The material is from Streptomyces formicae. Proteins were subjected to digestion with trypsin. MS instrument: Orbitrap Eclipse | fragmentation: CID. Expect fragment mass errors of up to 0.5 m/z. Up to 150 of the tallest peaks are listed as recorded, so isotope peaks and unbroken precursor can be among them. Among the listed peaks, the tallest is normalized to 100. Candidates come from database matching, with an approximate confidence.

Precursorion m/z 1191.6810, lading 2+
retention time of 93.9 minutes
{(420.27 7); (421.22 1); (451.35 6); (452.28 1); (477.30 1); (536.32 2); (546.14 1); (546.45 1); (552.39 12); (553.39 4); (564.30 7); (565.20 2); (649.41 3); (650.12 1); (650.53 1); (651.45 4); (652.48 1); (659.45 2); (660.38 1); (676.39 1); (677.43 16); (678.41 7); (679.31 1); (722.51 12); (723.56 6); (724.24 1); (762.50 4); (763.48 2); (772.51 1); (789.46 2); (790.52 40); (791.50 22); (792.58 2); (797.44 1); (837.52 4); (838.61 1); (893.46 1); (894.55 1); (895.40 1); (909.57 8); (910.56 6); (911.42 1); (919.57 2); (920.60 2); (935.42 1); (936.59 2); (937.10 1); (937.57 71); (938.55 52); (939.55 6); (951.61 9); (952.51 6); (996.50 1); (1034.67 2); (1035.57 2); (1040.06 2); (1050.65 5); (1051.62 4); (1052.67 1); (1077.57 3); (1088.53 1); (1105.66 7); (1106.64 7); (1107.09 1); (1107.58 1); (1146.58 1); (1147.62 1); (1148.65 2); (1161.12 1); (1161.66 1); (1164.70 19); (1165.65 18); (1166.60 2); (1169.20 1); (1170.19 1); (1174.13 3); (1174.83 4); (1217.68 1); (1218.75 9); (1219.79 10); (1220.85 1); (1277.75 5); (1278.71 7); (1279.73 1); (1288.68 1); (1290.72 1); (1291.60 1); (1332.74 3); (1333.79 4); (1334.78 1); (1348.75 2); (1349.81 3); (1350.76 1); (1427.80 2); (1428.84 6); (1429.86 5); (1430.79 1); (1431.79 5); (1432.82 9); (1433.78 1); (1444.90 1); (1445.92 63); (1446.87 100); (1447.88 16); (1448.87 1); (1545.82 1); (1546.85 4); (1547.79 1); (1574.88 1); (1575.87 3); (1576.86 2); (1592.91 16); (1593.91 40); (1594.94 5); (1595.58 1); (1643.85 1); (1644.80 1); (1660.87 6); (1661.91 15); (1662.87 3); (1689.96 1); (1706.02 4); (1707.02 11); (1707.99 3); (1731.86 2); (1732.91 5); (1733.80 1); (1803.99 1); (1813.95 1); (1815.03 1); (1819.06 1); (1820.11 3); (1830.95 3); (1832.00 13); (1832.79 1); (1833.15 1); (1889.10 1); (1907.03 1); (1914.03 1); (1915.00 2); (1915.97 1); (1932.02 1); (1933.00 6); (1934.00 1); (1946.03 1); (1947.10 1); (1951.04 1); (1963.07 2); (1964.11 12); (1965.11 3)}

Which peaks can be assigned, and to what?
[(937.57, "b6"), (1445.92, "y11"), (938.55, "b6 isotope"), (790.52, "b5"), (791.50, "b5 isotope"), (1164.70, "y8"), (677.43, "b4"), (1592.91, "y12"), (722.51, "y4"), (552.39, "y2"), (951.61, "y6"), (1218.75, "b9"), (909.57, "a6"), (420.27, "b1"), (1105.66, "b8"), (564.30, "b3"), (678.41, "b4 isotope"), (952.51, "y6 isotope"), (451.35, "y1"), (1428.84, "y11-NH3"), (1660.87, "b13"), (1277.75, "y9"), (1050.65, "y7"), (1429.86, "y11-NH3 isotope"), (1431.79, "b11"), (651.45, "y3"), (762.50, "a5"), (553.39, "y2 isotope"), (1706.02, "y13"), (837.52, "y5"), (1051.62, "y7 isotope"), (649.41, "a4"), (1332.74, "b10"), (1575.87, "y12-NH3"), (1830.95, "b15"), (1963.07, "y16"), (659.45, "b4-H2O"), (1427.80, "y11-H2O"), (919.57, "b6-H2O"), (1348.75, "y10"), (565.20, "b3 isotope"), (1576.86, "y12-NH3 isotope"), (838.61, "y5 isotope"), (652.48, "y3 isotope"), (421.22, "b1 isotope"), (452.28, "y1 isotope"), (660.38, "b4-H2O isotope")]

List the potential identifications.
(tmtpro)-DGSLLFPAINVNDAVTK(tmtpro)
Est. probability: 99%

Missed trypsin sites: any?
None were missed.

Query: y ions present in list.
y1, y2, y3, y4, y5, y6, y7, y8, y9, y10, y11, y12, y13 and y16.

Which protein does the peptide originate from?
Adenosylhomocysteinase (ahcY, A0A291Q9P7), residues 221 to 237.